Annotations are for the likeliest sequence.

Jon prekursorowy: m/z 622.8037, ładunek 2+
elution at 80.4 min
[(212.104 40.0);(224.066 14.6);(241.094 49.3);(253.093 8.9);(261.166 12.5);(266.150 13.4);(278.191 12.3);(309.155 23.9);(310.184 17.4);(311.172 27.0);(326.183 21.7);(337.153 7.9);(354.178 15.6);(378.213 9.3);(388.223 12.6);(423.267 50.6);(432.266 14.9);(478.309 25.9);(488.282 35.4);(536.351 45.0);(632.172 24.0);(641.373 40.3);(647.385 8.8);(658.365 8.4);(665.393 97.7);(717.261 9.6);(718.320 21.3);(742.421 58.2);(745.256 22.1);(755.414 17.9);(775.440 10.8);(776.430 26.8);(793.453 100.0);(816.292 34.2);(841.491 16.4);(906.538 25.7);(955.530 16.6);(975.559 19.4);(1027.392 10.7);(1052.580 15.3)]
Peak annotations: y2 (310.184), y3 (423.267), y4 (536.351), y5 (665.393), y6 (793.453), y7 (906.538), y5-H2O (647.385), y6-H2O (775.440), y6-NH3 (776.430), y6-H2O 2+ (388.223), y8-H3PO4 (975.559), y8-H3PO4 2+ (488.282), b3-H3PO4 (241.094), b4-H3PO4 (354.178)
Putative peptide: GNS[+79.9663]LQEILER[+6.0201], probability 99%
Modifications: phosphorylation on S3 and a heavy SILAC label on R10
Elemental formula: C42[13C]6H84N15O21P
Share of listed intensity explained: 49%
Bonds covered: 6 of 9
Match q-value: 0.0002
Species: Homo sapiens
Precursor neutral mass: 1243.593 Da

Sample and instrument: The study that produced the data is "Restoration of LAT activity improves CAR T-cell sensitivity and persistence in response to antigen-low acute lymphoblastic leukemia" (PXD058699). Species of origin: Homo sapiens. The sample: strain: Jurkat (CD22BBz CAR clone) co-incubated with NALM6; material: cells; time: 15 min co-incubation; extract: phosphopeptides (TiO2 and Fe-NTA enrichment); fraction: high pH fraction 11. The protein sample was treated with trypsin for digestion. Note that the data were acquired on Q Exactive HF-X with HCD fragmentation.